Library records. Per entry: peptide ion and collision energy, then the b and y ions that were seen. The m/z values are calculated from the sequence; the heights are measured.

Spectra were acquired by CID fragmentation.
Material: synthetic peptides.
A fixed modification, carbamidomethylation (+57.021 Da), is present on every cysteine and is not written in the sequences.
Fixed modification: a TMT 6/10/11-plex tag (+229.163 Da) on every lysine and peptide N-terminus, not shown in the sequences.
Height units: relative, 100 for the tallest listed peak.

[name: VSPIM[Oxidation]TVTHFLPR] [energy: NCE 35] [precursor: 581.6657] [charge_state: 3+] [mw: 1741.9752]
|m/e|Relative intensity|assignment|
|:-:|:-:|:-:|
|175.119|3|y1|
|272.172|17|y2|
|329.239|7|b1|
|335.195|17|y5(2+)|
|385.256|37|y3|
|416.271|23|b2|
|435.253|23|y7(2+)|
|485.777|17|y8(2+)|
|513.323|93|b3|
|532.324|100|y4|
|606.336|13|b9(2+)|
|626.407|73|b4|
|664.363|7|y11(2+)|
|669.383|60|y5|
|679.871|37|b10(2+)|
|707.879|10|y12(2+)|
|736.413|37|b11(2+)|
|770.431|100|y6|
|773.443|20|b5|
|784.939|13|b12(2+)|
|869.499|13|y7|
|874.491|13|b6|
|970.547|23|y8|
|973.559|10|b7|
|1074.607|10|b8|

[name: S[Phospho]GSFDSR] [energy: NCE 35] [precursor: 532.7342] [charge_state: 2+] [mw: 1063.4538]
|m/e|Relative intensity|assignment|
|:-:|:-:|:-:|
|175.119|9|y1|
|262.151|100|y2|
|334.654|1|y6(2+)|
|377.178|6|y3|
|397.169|8|b1|
|454.190|5|b2|
|524.246|78|y4|
|541.222|3|b3|
|611.278|2|y5|
|668.300|9|y6|
|688.290|3|b4|
|803.317|91|b5|
|890.349|4|b6|

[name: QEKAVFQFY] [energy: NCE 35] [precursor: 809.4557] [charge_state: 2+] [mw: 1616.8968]
|m/e|Relative intensity|assignment|
|:-:|:-:|:-:|
|329.150|3|y2|
|358.229|3|b1|
|457.208|1|y3|
|458.287|15|b4(2+)|
|487.271|6|b2|
|507.821|23|b5(2+)|
|581.355|23|b6(2+)|
|630.845|13|y8(2+)|
|645.385|100|b7(2+)|
|718.919|51|b8(2+)|
|844.529|4|b3|
|915.566|6|b4|
|1014.635|15|b5|
|1131.640|6|y7|
|1161.703|10|b6|
|1260.683|3|y8|
|1289.762|3|b7|

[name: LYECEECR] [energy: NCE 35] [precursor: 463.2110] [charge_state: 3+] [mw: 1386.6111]
|m/e|Relative intensity|assignment|
|:-:|:-:|:-:|
|175.119|15|y1|
|232.600|2|y3(2+)|
|297.121|2|y4(2+)|
|335.150|44|y2|
|343.254|4|b1|
|377.136|42|y5(2+)|
|441.658|100|y6(2+)|
|506.318|99|b2|
|523.189|7|y7(2+)|
|593.235|51|y4|
|635.360|24|b3|
|753.265|30|y5|
|795.391|2|b4|
|882.308|11|y6|

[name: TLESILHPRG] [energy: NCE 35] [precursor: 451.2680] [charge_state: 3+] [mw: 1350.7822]
|m/e|Relative intensity|assignment|
|:-:|:-:|:-:|
|232.140|3|y2|
|233.630|28|y4(2+)|
|290.172|36|y5(2+)|
|329.193|83|y3|
|331.218|5|b1|
|346.714|5|y6(2+)|
|390.230|32|y7(2+)|
|444.302|9|b2|
|466.252|100|y4|
|512.305|34|b7(2+)|
|560.832|1|b8(2+)|
|573.345|32|b3|
|579.336|60|y5|
|660.377|48|b4|
|692.420|4|y6|
|773.461|58|b5|
|779.452|2|y7|
|886.545|23|b6|

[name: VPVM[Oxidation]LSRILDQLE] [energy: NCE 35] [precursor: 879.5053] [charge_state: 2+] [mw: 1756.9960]
|m/e|Relative intensity|assignment|
|:-:|:-:|:-:|
|329.239|45|b1|
|389.203|1|y3|
|504.230|1|y4|
|514.810|3|b7(2+)|
|525.360|4|b3|
|571.352|2|b8(2+)|
|617.314|2|y5|
|627.894|4|b9(2+)|
|672.395|3|b4|
|685.407|100|b10(2+)|
|715.390|7|y12(2+)|
|730.398|1|y6|
|749.437|27|b11(2+)|
|785.479|4|b5|
|805.979|44|b12(2+)|
|886.499|1|y7|
|973.531|4|y8|
|1028.612|1|b7|
|1086.615|4|y9|
|1141.696|2|b8|
|1233.651|2|y10|
|1254.781|3|b9|
|1369.807|3|b10|
|1429.772|47|y12|

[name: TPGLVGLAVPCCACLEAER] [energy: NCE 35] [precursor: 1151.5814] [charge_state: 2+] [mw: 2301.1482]
|m/e|Relative intensity|assignment|
|:-:|:-:|:-:|
|331.218|4|b1|
|375.199|2|y3|
|485.292|4|b3|
|504.241|1|y4|
|598.376|10|b4|
|617.325|2|y5|
|697.445|12|b5|
|754.466|10|b6|
|777.356|2|y6|
|848.393|3|y7|
|867.550|15|b7|
|937.950|2|y17(2+)|
|938.587|29|b8|
|986.476|8|y18(2+)|
|1008.424|4|y8|
|1037.656|45|b9|
|1134.708|4|b10|
|1168.454|2|y9|
|1265.507|100|y10|
|1294.739|1|b11|
|1364.576|18|y11|
|1435.613|20|y12|
|1548.697|5|y13|
|1605.718|24|y14|
|1704.787|8|y15|
|1927.964|2|b16|
|1971.945|21|y18|

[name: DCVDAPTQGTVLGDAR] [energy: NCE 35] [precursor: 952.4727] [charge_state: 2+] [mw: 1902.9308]
|m/e|Relative intensity|assignment|
|:-:|:-:|:-:|
|345.197|7|b1|
|418.204|1|y4|
|505.228|8|b2|
|531.289|5|y5|
|604.296|7|b3|
|630.357|2|y6|
|719.323|100|b4|
|731.405|4|y7|
|780.378|1|y15(2+)|
|788.426|7|y8|
|790.360|27|b5|
|887.413|2|b6|
|916.485|7|y9|
|988.461|3|b7|
|1017.532|2|y10|
|1114.585|26|y11|
|1116.519|6|b8|
|1173.541|2|b9|
|1185.622|72|y12|
|1274.588|2|b10|
|1300.649|9|y13|
|1373.657|4|b11|
|1399.718|2|y14|
|1486.741|3|b12|
|1543.762|1|b13|
|1559.748|7|y15|
|1658.789|25|b14|
|1729.826|3|b15|

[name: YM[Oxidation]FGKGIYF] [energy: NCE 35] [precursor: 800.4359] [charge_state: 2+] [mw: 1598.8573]
|m/e|Relative intensity|assignment|
|:-:|:-:|:-:|
|329.150|5|y2|
|393.234|60|b1|
|442.234|3|y3|
|499.255|1|y4|
|540.269|7|b2|
|551.312|13|b5(2+)|
|579.823|20|b6(2+)|
|604.323|73|y8(2+)|
|636.365|84|b7(2+)|
|687.337|13|b3|
|717.896|100|b8(2+)|
|744.359|8|b4|
|856.513|7|y5|
|913.534|17|y6|
|1060.603|18|y7|
|1101.617|2|b5|
|1207.638|11|y8|
|1271.722|3|b7|

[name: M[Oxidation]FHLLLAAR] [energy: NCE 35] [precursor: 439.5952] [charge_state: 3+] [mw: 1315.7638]
|m/e|Relative intensity|assignment|
|:-:|:-:|:-:|
|175.119|3|y1|
|246.156|2|y2|
|317.193|62|y3|
|328.726|3|y6(2+)|
|331.170|100|b3(2+)|
|377.206|2|b1|
|387.712|86|b4(2+)|
|397.256|3|y7(2+)|
|444.254|9|b5(2+)|
|500.796|15|b6(2+)|
|524.274|6|b2|
|536.315|8|b7(2+)|
|543.361|74|y5|
|571.833|1|b8(2+)|
|656.445|27|y6|
|661.333|24|b3|
|774.417|1|b4|

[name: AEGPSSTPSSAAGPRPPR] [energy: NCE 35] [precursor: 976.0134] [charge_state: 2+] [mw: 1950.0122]
|m/e|Relative intensity|assignment|
|:-:|:-:|:-:|
|301.207|2|b1|
|369.224|6|y3|
|430.250|16|b2|
|487.271|9|b3|
|546.799|2|y11(2+)|
|584.324|1|b4|
|622.378|1|y5|
|671.356|5|b5|
|679.400|3|y6|
|684.355|2|y14(2+)|
|732.881|7|y15(2+)|
|750.437|3|y7|
|758.388|5|b6|
|761.392|100|y16(2+)|
|791.905|10|b15(2+)|
|821.474|2|y8|
|825.913|3|y17(2+)|
|840.431|1|b16(2+)|
|859.436|13|b7|
|888.958|13|b17(2+)|
|908.506|3|y9|
|1043.521|2|b9|
|1092.591|12|y11|
|1130.553|2|b10|
|1193.639|2|y12|
|1201.590|2|b11|
|1272.627|5|b12|
|1280.671|1|y13|
|1329.648|3|b13|
|1426.701|2|b14|
|1464.755|2|y15|
|1521.777|7|y16|
|1582.802|12|b15|
|1776.908|2|b17|

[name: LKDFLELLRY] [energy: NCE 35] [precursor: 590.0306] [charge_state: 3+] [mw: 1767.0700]
|m/e|Relative intensity|assignment|
|:-:|:-:|:-:|
|343.254|4|b1|
|350.760|6|b2(2+)|
|408.273|100|b3(2+)|
|451.266|4|y3|
|477.276|18|y7(2+)|
|481.807|10|b4(2+)|
|538.349|11|b5(2+)|
|564.350|12|y4|
|602.871|26|b6(2+)|
|659.413|21|b7(2+)|
|693.393|1|y5|
|700.512|2|b2|
|713.419|14|y9(2+)|
|715.955|4|b8(2+)|
|794.005|1|b9(2+)|
|806.477|90|y6|
|953.545|44|y7|
|1068.572|2|y8|